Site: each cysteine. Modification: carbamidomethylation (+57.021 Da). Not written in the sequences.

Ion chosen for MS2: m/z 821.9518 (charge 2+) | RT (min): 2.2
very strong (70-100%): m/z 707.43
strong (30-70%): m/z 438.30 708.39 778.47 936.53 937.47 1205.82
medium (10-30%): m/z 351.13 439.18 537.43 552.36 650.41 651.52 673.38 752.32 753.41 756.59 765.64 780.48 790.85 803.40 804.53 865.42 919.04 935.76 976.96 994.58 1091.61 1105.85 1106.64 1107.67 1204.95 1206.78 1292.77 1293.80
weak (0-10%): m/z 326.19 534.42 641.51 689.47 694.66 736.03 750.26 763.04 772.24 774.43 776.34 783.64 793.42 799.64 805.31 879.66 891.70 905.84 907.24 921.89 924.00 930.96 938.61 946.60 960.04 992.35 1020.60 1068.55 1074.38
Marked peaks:
351.13: y3
438.30: y4
537.43: y5
650.41: y6
707.43: y7
778.47: y8
891.70: y9
1020.60: y10
1091.61: y11
326.19: b3
552.36: b5
752.32: b7
865.42: b8
936.53: b9
1106.64: b11
1205.82: b12
1292.77: b13
689.47: y7-18
534.42: b5-18
708.39: y7 iso1
937.47: b9 iso1
1107.67: b11 iso1
1206.78: b12 iso1
1293.80: b13 iso1
Best hit: (fo)-EPAILAEIAGIVSFGK [fairly high, 90%]
Theoretical neutral mass: 1641.8978 Da; Precursor error: -5.3 ppm; Explained intensity: 59%; Bond coverage: 10 of 15; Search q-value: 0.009; Observed mass: 1641.889 Da

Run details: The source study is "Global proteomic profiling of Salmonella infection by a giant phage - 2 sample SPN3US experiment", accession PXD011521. Digest: trypsin. Spectra from LTQ Orbitrap Velos. Fragment masses are of low resolution, good to about 0.5 m/z.